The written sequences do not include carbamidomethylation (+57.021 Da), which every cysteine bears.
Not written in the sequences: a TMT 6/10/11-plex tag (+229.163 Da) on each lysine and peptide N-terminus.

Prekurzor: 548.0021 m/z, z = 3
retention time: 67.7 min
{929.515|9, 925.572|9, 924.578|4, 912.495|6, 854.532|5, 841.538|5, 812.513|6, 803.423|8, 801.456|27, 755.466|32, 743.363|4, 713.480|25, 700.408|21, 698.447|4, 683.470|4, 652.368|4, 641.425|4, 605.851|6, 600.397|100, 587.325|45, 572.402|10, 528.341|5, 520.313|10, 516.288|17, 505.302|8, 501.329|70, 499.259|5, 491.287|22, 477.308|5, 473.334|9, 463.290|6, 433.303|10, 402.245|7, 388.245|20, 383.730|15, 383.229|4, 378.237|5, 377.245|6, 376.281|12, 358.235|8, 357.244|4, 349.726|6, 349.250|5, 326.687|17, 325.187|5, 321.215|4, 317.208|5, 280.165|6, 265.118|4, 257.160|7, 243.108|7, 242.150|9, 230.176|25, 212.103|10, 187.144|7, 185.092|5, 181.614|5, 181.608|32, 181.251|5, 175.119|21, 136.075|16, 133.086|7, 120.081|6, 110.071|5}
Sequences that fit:
1. SALVIQTLANGAVR (99%)
Calculated monoisotopic mass: 1640.9776 Da; Error: +4.2 ppm; Explained intensity: 39%; Backbone bonds with an ion: 8 of 13; Source protein: Tol-Pal system protein TolB (tolB, P0A857); Species: Escherichia coli; Order not shown by the fragments: S1-V4, G11-V13
What each peak is:
y1 +R: 175.119
y4 +GAV: 402.245
y5 +N: 516.288
y6 +A: 587.325
y7 +L: 700.408
y8 +T: 801.456
y9 +Q: 929.515
b4: 600.397
b5 +I: 713.480
b6 +Q: 841.538
y2-NH3: 257.160
y5-NH3: 499.259
y9-NH3: 912.495
b7-H2O: 924.578
int. IQ: 242.150
int. ANG: 243.108

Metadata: The sample originates from Escherichia coli. The sample: strain: DH5-alpha; material: cell lysate digest; medium: LB broth. The digesting enzyme was trypsin. Instrument used: Orbitrap Fusion. Fragmentation used: HCD.